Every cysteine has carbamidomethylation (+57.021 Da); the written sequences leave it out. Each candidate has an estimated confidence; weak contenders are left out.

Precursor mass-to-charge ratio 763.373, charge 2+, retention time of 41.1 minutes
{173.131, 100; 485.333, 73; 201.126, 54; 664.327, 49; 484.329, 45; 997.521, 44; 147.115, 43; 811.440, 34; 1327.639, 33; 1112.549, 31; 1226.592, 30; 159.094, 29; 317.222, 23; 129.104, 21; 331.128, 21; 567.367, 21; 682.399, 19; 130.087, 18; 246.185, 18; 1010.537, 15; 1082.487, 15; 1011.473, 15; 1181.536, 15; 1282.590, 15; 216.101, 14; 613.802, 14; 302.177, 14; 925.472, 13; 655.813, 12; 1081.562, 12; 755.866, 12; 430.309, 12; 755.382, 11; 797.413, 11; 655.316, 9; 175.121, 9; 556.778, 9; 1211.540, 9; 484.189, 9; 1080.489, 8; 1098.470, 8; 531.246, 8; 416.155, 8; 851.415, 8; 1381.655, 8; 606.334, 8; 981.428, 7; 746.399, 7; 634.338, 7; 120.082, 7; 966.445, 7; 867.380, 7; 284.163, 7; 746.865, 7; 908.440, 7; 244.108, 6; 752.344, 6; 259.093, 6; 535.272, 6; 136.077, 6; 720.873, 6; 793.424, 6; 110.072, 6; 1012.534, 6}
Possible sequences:
- EEWGVQYVETSAK 0.99
Formula: C68H100N16O24
Calculated mass: 1524.7096 Da
Bond coverage: 7 of 12
Protein's organism: Homo sapiens
Measured neutral mass: 1524.731 Da
Specificity: one end was not made by the enzyme
Order not fixed by the main ion series: G4-V5, E9-A12
Ion assignments:
201.126	y2-NH3
147.115	y1
159.094	imm. W
129.104	y1-H2O
130.087	y1-NH3
925.472	y8
1081.562	y10
797.413	y7
484.189	b4-H2O
634.338	y6
908.440	y8-NH3
259.093	b2
535.272	y5
136.077	imm. Y

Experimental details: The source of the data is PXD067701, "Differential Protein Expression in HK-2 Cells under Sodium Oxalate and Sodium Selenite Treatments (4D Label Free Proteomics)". Sample origin: Homo sapiens. The sample: strain: HK-2; material: cells; treatment: sodium oxalate. The digestion used trypsin. Mass spectrometer Q Exactive, fragmentation HCD.